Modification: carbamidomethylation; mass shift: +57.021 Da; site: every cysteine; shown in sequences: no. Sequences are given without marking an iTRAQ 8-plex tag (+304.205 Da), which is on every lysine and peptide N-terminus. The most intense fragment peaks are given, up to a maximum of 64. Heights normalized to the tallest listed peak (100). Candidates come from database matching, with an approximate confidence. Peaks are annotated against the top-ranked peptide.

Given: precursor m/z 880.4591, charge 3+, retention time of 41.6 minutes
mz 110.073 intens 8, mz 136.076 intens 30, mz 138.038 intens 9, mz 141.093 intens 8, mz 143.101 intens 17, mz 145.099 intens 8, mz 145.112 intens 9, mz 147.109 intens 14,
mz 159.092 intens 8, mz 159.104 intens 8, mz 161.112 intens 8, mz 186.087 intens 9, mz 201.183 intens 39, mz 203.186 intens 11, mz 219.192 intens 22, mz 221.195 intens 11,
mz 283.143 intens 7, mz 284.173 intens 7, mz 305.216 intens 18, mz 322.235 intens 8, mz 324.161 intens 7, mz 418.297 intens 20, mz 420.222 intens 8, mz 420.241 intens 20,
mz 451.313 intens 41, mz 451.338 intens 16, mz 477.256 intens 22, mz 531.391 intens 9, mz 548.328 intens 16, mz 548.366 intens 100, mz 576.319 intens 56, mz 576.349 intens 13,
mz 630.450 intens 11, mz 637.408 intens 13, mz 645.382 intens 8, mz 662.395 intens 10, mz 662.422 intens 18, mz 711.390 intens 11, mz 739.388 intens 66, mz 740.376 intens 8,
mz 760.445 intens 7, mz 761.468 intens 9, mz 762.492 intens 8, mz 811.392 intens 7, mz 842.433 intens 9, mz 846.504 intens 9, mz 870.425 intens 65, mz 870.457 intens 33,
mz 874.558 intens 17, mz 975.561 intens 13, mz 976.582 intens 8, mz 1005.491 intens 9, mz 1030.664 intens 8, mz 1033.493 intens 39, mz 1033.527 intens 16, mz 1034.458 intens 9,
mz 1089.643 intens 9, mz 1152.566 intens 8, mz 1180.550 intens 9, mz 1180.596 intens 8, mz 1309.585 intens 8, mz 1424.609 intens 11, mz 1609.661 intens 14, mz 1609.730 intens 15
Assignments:
- 451.313: y1
- 548.366: y2
- 662.422: y3
- 761.468: y4
- 874.558: y5
- 1030.664: y7
- 420.241: b1
- 477.256: b2
- 576.319: b3
- 739.388: b4
- 870.425: b5
- 1033.493: b6
- 1180.550: b7
- 1309.585: b8
- 1424.609: b9
- 1609.730: b11
- 645.382: y3-NH3
- 548.328: a3
- 711.390: a4
- 842.433: a5
- 1005.491: a6
- 1152.566: a7
- 186.087: internal NA
- 136.076: immonium Y
Best match: DGVYMYFEDNAGVIVNPK, confident, 99%
Mods: only the fixed ones
Formula: C106[13C]14H183N27[15N]2O35S
Explained intensity: 56%
Backbone bonds with an ion: 15 of 17
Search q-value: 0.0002
Neutral mass: 2638.355 Da

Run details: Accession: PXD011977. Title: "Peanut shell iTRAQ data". Sample organism: Arachis hypogaea. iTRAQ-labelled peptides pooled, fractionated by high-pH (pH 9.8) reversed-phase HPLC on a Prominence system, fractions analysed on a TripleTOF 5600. Sample details: run type: fraction series; material: shell; extract: high-pH reversed-phase peptide fraction; itraq channels: mixed treatment conditions. Proteolysis was carried out with trypsin. Measurements were performed with TripleTOF 5600 as the instrument.